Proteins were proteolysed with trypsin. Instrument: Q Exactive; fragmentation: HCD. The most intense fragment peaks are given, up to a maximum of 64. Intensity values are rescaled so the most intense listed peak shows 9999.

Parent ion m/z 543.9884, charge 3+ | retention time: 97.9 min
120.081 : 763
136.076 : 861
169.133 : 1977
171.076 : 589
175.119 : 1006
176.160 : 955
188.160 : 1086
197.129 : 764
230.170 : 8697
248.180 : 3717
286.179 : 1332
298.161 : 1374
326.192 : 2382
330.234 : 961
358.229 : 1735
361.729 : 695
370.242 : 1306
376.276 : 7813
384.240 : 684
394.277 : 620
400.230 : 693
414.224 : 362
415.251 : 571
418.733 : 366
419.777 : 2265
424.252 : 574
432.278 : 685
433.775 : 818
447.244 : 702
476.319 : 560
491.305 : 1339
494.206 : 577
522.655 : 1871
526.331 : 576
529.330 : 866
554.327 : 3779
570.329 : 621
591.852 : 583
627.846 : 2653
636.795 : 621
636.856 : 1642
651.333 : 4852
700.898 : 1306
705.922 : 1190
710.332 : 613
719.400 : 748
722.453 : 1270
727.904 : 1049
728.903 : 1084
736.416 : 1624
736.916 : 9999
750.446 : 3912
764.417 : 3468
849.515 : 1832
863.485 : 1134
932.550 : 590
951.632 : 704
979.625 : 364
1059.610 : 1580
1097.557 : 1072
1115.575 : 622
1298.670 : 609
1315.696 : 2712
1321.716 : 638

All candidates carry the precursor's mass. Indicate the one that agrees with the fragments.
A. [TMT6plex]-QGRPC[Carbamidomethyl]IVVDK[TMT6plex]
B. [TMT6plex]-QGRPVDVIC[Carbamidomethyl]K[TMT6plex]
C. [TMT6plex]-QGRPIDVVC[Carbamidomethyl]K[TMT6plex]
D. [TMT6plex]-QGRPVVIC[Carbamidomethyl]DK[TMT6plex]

Pick D, [TMT6plex]-QGRPVVIC[Carbamidomethyl]DK[TMT6plex].

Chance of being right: 0.99
Explained peaks: 230.170 [whole tag] | 376.276 [y1+] | 651.333 [y3+] | 750.446 [b5-NH3+] | 554.327 [b3-NH3+] | 764.417 [y4+] | 627.846 [b9++] | 326.192 [b4-NH3++] | 849.515 [b6-NH3+] | 358.229 [b1+] | 1059.610 [y7+] | 491.305 [y2+] | 286.179 [b3++] | 863.485 [y5+] | 330.234 [a1+] | 433.775 [b6++] | 951.632 [a7+] | 384.240 [b5++] | 570.329 [b8++] | 415.251 [b2+] | 979.625 [b7+]